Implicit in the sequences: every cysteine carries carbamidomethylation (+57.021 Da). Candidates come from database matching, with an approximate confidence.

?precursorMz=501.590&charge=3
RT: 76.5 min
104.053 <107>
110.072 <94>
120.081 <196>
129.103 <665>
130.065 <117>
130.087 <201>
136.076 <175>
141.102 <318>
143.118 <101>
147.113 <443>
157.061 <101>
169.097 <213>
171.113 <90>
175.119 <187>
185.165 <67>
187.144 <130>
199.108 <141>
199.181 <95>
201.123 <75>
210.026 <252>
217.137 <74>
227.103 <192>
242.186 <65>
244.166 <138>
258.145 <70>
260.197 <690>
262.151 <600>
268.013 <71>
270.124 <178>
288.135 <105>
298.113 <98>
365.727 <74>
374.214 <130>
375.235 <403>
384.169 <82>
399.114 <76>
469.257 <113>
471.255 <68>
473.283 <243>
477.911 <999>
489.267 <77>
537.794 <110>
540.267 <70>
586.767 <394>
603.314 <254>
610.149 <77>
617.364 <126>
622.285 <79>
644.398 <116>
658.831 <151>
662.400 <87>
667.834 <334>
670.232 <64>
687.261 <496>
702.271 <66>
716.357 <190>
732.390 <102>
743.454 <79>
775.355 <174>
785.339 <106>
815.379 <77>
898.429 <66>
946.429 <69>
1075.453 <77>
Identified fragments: Imm-M (104.053) | y1-H2O (129.103) | y1-NH3 (130.087) | a2 (141.102) | y1 (147.113) | b2 (169.097) | y2-H2O (242.186) | y2 (260.197) | y6++ (365.727) | y4-H2O (471.255) | y12+++ (477.911) | y4 (489.267) | y9++ (537.794) | y10++ (603.314) | y5 (617.364) | b11++ (622.285) | y11-H2O++ (658.831) | y11++ (667.834) | y12++ (716.357)
Best candidate: APEMTNELKNDLK (confident, 99%)
Calculated monoisotopic mass: 1501.7446 Da | Share of listed intensity explained: 44% | Protein match: Deoxynucleotidyltransferase terminal-interacting protein 2 (DNTTIP2, Q5QJE6) | Protein positions: 650-662 | Organism: Homo sapiens | Neutral mass: 1501.748 Da | Order not shown by the fragments: T5-E7, N10-D11

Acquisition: The specimen is from Homo sapiens. Recorded for this sample: material: glioblastoma cell line cells. Frag. method: HCD.